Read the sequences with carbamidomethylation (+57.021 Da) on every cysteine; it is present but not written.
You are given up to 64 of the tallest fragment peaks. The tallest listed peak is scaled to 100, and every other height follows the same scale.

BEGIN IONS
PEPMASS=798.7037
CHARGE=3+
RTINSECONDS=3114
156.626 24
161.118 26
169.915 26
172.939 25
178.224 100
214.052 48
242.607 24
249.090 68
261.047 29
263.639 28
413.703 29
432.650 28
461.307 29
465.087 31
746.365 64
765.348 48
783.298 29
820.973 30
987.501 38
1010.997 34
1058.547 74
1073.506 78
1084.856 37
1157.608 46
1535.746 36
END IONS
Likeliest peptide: TM(+15.99)GTQADYSHEVAQIIDDEVR (90%)
Chemical formula: C99H156N28O39S; Calculated monoisotopic mass: 2393.0805 Da; Precursor mass error: +3.7 ppm; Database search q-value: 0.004; Measured neutral mass: 2393.089 Da
Fragment matches:
- b_2, 249.090
- y_6, 746.365
- y_8, 987.501
- y_9, 1058.547
- y_19++, 1073.506
- y_10, 1157.608

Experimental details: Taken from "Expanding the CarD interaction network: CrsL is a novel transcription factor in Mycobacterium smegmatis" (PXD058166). Organism of origin: Mycolicibacterium smegmatis. Protease used: trypsin. Fragmentation by HCD; spectra measured on Orbitrap Fusion Lumos.